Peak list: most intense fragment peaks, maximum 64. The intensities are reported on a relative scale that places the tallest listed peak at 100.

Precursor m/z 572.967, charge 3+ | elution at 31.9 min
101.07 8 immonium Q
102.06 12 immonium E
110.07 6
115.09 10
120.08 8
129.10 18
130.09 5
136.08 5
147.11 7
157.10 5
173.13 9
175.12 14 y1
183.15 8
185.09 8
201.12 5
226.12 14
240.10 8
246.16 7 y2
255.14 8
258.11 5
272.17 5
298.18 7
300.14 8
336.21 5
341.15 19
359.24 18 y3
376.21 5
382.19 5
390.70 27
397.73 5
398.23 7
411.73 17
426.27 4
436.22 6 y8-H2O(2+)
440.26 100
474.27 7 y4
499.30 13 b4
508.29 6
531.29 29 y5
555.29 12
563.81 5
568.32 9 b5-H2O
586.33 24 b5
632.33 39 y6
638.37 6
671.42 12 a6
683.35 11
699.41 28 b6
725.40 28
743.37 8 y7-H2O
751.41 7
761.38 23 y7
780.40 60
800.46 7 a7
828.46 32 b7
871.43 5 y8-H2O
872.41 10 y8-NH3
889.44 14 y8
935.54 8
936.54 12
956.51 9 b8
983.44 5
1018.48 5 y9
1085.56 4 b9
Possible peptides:
* TRLQSLEQETGDIAR | near certain
Theoretical neutral mass: 1715.8802 Da; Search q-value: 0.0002; Source protein: Obscurin (OBSCN, Q5VST9); Protein's organism: Homo sapiens; Order not shown by the fragments: T1-Q4
Likely also present: SPLKPMAPIPQDPAPR (3+), giving 185.09 (b2), 272.17 (y2), 298.18 (b3), 426.27 (b4), 440.26 (y4), 555.29 (y5), 683.35 (y6), 725.40 (b7), 780.40 (y7), 935.54 (b9)

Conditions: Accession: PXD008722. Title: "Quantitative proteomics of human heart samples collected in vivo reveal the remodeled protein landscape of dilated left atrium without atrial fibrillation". This one is from Homo sapiens. Experimental condition: material: right atrium biopsy; clinical group: mitral valve regurgitation; fraction: 8. The protease here was trypsin. Acquired on Q Exactive with HCD.